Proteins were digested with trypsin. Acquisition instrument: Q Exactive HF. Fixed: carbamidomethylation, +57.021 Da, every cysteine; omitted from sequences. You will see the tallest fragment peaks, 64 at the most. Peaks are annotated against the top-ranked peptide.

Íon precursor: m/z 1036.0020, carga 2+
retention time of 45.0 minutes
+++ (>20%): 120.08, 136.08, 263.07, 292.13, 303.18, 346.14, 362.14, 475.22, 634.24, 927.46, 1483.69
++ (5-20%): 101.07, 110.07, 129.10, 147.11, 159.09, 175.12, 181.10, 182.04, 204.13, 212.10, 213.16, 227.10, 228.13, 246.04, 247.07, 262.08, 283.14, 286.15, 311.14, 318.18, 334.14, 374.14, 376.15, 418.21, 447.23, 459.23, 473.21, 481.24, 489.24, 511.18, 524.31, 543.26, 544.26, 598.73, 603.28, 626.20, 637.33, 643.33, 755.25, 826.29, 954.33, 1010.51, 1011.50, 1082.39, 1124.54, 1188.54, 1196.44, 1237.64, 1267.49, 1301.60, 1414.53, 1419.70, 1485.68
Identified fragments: 147.11 y1 +K; 204.13 y2 +G; 318.18 y3 +N; 481.24 y4 +Y; 637.33 y6 +GV; 1011.50 y10; 1483.69 y14; 263.07 b2 +DM[Oxidation]; 362.14 b3 +V; 475.22 b4 +I; 129.10 y1-H2O; 1419.70 y14-CH4SO; 524.31 b5-CH4SO; 334.14 a3; 447.23 a4; 374.14 int. PEM[Oxidation]; 473.21 int. PEM[Oxidation]V; 136.08 immonium Y
Proposed sequence: DM[Oxidation]VILPEM[Oxidation]VGSMVGVYNGK (prob. 95%) or DM[Oxidation]VILPEMVGSM[Oxidation]VGVYNGK (prob. 5%)
The doubt is over which residue is modified.
Calculated monoisotopic mass: 2069.9836 Da
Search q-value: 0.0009